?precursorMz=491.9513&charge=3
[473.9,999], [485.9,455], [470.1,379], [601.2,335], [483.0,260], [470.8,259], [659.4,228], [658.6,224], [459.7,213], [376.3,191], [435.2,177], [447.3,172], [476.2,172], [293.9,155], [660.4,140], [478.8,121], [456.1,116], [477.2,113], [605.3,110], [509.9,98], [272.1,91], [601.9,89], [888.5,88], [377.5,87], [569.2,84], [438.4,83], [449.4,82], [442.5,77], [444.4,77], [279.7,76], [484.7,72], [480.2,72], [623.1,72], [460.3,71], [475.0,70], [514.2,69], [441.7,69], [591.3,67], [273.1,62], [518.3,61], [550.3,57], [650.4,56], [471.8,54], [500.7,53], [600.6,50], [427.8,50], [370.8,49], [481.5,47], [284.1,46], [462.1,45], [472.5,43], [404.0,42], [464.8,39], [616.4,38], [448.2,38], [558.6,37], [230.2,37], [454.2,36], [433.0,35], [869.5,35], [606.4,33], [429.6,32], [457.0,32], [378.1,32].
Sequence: (tmt)-RAEPGESAAK(tmt) (99%)
Modifications: a TMT 6/10/11-plex tag on the N-terminus and a TMT 6/10/11-plex tag on K10; Chemical formula: C57[13C]8H110N16[15N]2O20; Monoisotopic mass: 1472.8353 Da; Precursor mass error: -2.2 ppm; Matched intensity: 29%; Cleavages seen: 6 of 9; From protein: F-box only protein 7 (Fbxo7, Q68FS3); Location: 287-296; Precursor neutral mass: 1472.832 Da
Assigned peaks: 293.9 -> b3²⁺, 370.8 -> b5²⁺, 376.3 -> y1, 435.2 -> b6²⁺, 447.3 -> y2, 448.2 -> y2 iso1, 470.1 -> b7-H2O²⁺ or b7-NH3²⁺, 478.8 -> b7²⁺, 485.9 -> parent-H2O³⁺, 518.3 -> y3, 569.2 -> b3-NH3, 605.3 -> y4, 606.4 -> y4 iso1, 869.5 -> b6, 888.5 -> y7

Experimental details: Organism(s): Rattus norvegicus. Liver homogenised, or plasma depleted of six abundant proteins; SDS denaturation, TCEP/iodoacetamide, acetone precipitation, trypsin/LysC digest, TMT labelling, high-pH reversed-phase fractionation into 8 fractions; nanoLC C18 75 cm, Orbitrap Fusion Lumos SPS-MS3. Sample conditions: strain: Han Wistar (RjHan:WI); time: 12 weeks on diet; diet: CDAA and CSAA animals mixed in one TMT plex. Digestion: trypsin. Instrument: Orbitrap Fusion Lumos (fragmentation by CID). Expect fragment mass errors of up to 0.5 m/z.